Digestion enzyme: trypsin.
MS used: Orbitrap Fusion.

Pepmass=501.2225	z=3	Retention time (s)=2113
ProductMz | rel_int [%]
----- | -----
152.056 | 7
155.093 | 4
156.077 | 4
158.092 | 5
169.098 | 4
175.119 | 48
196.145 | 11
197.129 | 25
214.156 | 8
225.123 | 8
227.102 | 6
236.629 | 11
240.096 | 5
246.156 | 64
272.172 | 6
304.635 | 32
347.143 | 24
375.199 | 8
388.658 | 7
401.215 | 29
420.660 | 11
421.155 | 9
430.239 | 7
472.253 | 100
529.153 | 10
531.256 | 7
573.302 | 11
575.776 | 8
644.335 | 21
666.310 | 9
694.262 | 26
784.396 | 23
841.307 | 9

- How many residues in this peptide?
  Number of residues: 13.

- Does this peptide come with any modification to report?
  Yes. Modification list: carbamidomethylation on C4 and oxidation on M7.

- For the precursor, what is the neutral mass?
  Multiplying (m/z − 1.00728) by 3 gives a neutral mass of 1500.646 Da.

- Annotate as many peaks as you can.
  158.092: y1-NH3, 175.119: y1, 214.156: a2, 225.123: b2-NH3, 227.102: int. PE, 236.629: y4(2+), 246.156: y2, 347.143: b6-H2O(2+), 375.199: y3, 420.660: b7-H2O(2+), 421.155: b7-NH3(2+), 472.253: y4, 573.302: y5, 644.335: y6, 694.262: b6-NH3, 784.396: y8-CH4SO, 841.307: b7-NH3

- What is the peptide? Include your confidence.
  QLDC(cam)HGM(ox)ATPEAR
Reliability: 0.99
Lower-ranked matches: none found

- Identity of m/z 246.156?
  Ion: y2. m/z: 246.156. Corresponds to the last 2 residues (AR), charge 1+.

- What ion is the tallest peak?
  The peak at m/z 472.253 is the ion y4, which here means the last 4 residues (PEAR), charge 1+.

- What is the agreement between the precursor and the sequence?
  Expected m/z 501.2223; deviation +0.5 ppm.

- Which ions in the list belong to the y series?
  y1, y2, y3, y4, y5 and y6.